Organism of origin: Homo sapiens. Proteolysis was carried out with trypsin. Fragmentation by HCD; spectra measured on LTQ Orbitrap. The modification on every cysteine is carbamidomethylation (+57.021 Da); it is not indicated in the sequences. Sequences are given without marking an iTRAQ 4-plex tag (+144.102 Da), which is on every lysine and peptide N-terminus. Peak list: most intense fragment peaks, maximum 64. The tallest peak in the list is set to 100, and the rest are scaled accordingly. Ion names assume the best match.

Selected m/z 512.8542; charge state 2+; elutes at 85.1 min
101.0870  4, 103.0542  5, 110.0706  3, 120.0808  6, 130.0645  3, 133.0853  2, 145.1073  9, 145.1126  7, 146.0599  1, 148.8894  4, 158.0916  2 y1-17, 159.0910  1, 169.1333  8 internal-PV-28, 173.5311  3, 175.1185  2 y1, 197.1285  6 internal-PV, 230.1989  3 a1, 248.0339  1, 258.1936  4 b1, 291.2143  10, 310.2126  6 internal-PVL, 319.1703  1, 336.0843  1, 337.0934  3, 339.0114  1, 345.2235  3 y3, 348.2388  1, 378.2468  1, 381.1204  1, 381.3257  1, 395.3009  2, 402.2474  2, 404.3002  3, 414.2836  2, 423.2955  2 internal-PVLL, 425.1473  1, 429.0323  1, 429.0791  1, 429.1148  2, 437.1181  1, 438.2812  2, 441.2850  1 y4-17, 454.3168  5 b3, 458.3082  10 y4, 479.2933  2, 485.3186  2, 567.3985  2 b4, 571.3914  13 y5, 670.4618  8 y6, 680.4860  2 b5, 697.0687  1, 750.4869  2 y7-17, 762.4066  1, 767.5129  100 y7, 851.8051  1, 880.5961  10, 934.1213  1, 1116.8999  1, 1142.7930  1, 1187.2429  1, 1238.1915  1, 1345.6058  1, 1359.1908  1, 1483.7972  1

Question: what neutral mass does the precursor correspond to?
A neutral mass of 1023.694 Da follows from (m/z − 1.00728) × 2.

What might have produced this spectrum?
1) LPVLLLGR: high, 99%

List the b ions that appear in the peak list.
b1, b3, b4 and b5.